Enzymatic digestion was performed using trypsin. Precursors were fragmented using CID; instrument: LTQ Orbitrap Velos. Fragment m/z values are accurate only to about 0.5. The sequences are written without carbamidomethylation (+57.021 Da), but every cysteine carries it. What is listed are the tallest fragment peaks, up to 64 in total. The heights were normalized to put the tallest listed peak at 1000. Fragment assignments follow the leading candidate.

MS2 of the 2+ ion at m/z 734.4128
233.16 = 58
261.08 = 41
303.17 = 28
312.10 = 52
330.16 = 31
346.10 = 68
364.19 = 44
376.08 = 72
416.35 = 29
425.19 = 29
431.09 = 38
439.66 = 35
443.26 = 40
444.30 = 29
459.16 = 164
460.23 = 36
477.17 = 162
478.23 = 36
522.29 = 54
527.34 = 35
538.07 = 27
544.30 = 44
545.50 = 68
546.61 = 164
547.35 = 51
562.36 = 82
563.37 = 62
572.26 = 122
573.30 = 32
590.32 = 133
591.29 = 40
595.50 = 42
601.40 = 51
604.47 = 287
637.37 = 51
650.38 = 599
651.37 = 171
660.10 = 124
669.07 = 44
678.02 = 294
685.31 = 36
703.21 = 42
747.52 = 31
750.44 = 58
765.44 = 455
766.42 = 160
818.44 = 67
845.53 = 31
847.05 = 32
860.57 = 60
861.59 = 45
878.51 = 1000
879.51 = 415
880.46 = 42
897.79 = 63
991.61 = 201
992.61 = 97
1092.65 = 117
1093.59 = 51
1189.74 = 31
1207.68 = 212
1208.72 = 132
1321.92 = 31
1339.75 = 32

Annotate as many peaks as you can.
  233.16 a2
  261.08 b2
  303.17 y2
  376.08 b3
  416.35 y3
  459.16 b4-H2O
  477.17 b4
  478.23 b4 iso1
  562.36 a5
  563.37 y4
  572.26 b5-H2O
  590.32 b5
  591.29 b5 iso1
  604.47 y10++
  650.38 y5
  651.37 y5 iso1
  678.02 y11++
  685.31 b6-H2O
  765.44 y6
  766.42 y6 iso1
  818.44 b7
  860.57 y7-H2O
  878.51 y7
  879.51 y7 iso1
  991.61 y8
  992.61 y8 iso1
  1092.65 y9
  1093.59 y9 iso1
  1189.74 y10-H2O
  1207.68 y10
  1208.72 y10 iso1

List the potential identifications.
IFDTIIDSFIRK, 0.99

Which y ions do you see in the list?
y2, y3, y4, y5, y6, y7, y8, y9, y10 and y11.

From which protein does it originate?
Surface lipoprotein (p65, Q5ZZN0, Mesomycoplasma hyopneumoniae), residues 488 to 499.

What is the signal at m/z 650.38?
Peak at m/z 650.38, assigned y5: the last 5 residues (SFIRK), charge 1+.

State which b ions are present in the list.
b2, b3, b4, b5 and b7.